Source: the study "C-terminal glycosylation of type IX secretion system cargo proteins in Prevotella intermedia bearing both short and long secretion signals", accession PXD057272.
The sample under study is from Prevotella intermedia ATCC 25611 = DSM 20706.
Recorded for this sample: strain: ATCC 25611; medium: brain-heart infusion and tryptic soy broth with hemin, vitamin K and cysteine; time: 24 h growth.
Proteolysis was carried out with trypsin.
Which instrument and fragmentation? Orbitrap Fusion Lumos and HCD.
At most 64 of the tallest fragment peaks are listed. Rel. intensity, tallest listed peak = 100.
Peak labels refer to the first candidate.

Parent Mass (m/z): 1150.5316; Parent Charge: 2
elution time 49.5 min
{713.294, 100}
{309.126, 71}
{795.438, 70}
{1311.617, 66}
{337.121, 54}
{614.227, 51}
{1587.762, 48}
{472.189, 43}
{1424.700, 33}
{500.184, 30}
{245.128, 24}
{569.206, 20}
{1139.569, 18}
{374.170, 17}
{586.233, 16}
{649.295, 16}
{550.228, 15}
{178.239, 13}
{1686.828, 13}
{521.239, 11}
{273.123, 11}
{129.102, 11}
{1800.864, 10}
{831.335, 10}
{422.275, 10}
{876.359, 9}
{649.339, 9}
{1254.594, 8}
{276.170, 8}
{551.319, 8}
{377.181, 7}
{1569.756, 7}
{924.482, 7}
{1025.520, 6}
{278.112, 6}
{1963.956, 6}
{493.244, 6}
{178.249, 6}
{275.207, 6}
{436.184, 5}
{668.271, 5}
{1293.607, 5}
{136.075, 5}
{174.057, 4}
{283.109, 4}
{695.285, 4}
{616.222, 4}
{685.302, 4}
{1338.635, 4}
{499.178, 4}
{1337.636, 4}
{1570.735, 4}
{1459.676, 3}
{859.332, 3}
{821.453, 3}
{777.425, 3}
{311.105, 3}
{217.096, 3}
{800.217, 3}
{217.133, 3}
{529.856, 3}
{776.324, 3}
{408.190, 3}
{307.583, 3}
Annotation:
m/z 129.10: y1-H2O
m/z 136.08: immonium Y
m/z 174.06: b1
m/z 217.13: int. PF-CO
m/z 245.13: int. PF
m/z 273.12: b2-CH4SO
m/z 275.21: y2
m/z 276.17: int. FK
m/z 278.11: int. YN
m/z 309.13: a2
m/z 337.12: b2
m/z 374.17: int. EPF
m/z 377.18: int. YNV
m/z 422.28: y3
m/z 436.18: b3-CH4SO
m/z 472.19: a3
m/z 500.18: b3
m/z 521.24: int. PFEF
m/z 550.23: b4-CH4SO
m/z 551.32: y4
m/z 586.23: a4
m/z 614.23: b4
m/z 649.30: b5-CH4SO
m/z 685.30: a5
m/z 695.29: b5-H2O
m/z 713.29: b5
m/z 777.43: y6-H2O
m/z 795.44: y6
m/z 859.33: b6-NH3
m/z 876.36: b6
m/z 924.48: y7
m/z 1025.52: y8
m/z 1139.57: y9
m/z 1254.59: y10
m/z 1293.61: y11-H2O
m/z 1311.62: y11
m/z 1424.70: y12
m/z 1569.76: y13-H2O
m/z 1570.74: y13-NH3
m/z 1587.76: y13
m/z 1686.83: y14
m/z 1800.86: y15
Match: [+26.0157]-M[+15.9949]YYNVYIGDNTEPFEFKK, probability 90%
Mods: an acetaldehyde adduct on the N-terminus and oxidation on M1 | Calculated monoisotopic mass: 2299.0507 Da | Share of listed intensity explained: 87% | Bond coverage: 15 of 17 | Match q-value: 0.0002 | Neutral mass: 2299.049 Da | Order not fixed by the main ion series: P13-F14